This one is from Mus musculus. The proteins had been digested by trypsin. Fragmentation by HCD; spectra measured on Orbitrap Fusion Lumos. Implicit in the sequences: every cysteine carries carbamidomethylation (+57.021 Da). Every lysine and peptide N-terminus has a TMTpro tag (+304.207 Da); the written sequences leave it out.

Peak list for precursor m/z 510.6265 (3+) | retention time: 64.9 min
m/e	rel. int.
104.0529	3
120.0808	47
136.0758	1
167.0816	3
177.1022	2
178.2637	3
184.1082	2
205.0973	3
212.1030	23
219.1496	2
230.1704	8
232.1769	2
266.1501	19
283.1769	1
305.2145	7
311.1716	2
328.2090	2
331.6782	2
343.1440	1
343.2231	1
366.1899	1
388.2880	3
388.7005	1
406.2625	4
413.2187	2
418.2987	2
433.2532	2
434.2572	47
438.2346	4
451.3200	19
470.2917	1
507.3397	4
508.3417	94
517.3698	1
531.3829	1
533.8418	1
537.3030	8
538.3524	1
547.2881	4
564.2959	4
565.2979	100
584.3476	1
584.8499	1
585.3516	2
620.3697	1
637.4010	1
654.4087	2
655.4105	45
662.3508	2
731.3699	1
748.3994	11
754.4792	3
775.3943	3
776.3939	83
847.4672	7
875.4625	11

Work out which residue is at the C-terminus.
The residue is lysine (K).

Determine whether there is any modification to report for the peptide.
No, there is none to report.

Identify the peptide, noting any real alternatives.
{"EMPNVFGK": "very high"}

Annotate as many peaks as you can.
565.2979: b2 | 508.3417: y2 | 776.3939: b4 | 120.0808: imm. F | 434.2572: b1 | 655.4105: y3 | 212.1030: int(PN) | 451.3200: y1 | 748.3994: a4 | 875.4625: b5 | 537.3030: a2 | 847.4672: a5 | 305.2145: intact tag | 406.2625: a1 | 547.2881: b2-18 | 104.0529: imm. M | 754.4792: y4 | 205.0973: int(FG) | 328.2090: y3(2+) | 177.1022: int(FG-28) | 184.1082: int(PN-28) | 311.1716: int(PNV) | 662.3508: b3 | 343.1440: int(MPN) | 637.4010: y3-18

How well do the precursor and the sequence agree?
The error is +0.5 ppm, given a calculated m/z of 510.6262.